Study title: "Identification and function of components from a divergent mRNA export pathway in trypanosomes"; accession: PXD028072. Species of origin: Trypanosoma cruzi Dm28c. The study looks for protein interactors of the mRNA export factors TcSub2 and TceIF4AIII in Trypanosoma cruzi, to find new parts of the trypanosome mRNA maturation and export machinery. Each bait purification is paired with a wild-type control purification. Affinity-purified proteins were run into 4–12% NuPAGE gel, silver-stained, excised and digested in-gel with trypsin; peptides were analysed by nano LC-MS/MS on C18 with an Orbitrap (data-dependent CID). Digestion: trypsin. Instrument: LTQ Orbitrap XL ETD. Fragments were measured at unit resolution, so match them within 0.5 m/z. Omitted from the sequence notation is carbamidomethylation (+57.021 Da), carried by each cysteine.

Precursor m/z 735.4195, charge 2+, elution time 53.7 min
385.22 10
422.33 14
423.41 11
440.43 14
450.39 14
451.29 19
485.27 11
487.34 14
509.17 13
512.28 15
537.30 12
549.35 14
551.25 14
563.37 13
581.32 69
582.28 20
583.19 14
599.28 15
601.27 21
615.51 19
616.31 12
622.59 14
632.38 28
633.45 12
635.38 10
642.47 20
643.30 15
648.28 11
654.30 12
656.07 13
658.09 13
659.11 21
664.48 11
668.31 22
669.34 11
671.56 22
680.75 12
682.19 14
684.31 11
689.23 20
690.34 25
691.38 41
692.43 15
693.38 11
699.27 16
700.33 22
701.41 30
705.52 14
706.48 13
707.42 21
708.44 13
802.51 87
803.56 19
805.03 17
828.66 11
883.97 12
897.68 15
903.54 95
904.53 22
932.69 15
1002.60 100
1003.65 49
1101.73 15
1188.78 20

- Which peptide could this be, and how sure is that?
  APLSVVTGLQEVTR
Conf.: 0.99

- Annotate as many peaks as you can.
  * 632.38 = y5
* 802.51 = y7
* 903.54 = y8
* 1002.60 = y9
* 1101.73 = y10
* 1188.78 = y11
* 487.34 = y4-NH3
* 450.39 = b5-H2O
* 549.35 = b6-H2O
* 707.42 = b8-H2O
* 633.45 = y5 13C
* 803.56 = y7 13C
* 904.53 = y8 13C
* 1003.65 = y9 13C

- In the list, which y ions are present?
  y5, y7, y8, y9, y10 and y11.